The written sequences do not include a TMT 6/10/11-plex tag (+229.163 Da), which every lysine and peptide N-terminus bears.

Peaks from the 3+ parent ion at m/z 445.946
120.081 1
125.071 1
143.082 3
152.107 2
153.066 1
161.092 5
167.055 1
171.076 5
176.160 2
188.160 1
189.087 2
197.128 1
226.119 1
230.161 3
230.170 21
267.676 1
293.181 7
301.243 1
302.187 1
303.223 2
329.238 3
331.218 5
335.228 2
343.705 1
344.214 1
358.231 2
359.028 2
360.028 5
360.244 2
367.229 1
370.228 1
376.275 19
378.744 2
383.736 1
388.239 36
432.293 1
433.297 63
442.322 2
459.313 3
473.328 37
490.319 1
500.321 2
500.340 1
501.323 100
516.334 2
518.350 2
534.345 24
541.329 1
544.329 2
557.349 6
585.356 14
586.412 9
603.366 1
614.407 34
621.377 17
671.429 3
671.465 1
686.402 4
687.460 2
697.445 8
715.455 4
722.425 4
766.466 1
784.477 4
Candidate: TGLLTSTGK 0.99
Modified residues: only the fixed ones | Chemical formula: C53[13C]8H108N12[15N]2O18 | Calculated mass: 1334.8175 Da | Backbone bonds with an ion: 8 of 8 | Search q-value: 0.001 | Measured neutral mass: 1334.816 Da | Residues whose order the peaks leave open: none
Interpreted peaks:
501.323	b3
433.297	y2
473.328	a3
388.239	b2
614.407	b4
534.345	y3
230.170	tag ion
376.275	y1
621.377	y4
586.412	a4
697.445	b5-H2O
171.076	int TS-H2O
331.218	b1
161.092	int TS-CO
722.425	y5
715.455	b5
784.477	b6-H2O
516.334	y3-H2O
189.087	int TS
360.244	a2
687.460	a5
303.223	a1
603.366	y4-H2O
267.676	y3++
302.187	y4-H2O++
370.228	b2-H2O

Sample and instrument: The sample was obtained from Drosophila melanogaster. The sample: run type: fraction series; strain: w1118; material: thorax (skeletal muscle), male; mixed conditions: age 1 week and 8 weeks; fraction: 7. Digest: trypsin. Spectra from Orbitrap Fusion, fragmentation method HCD.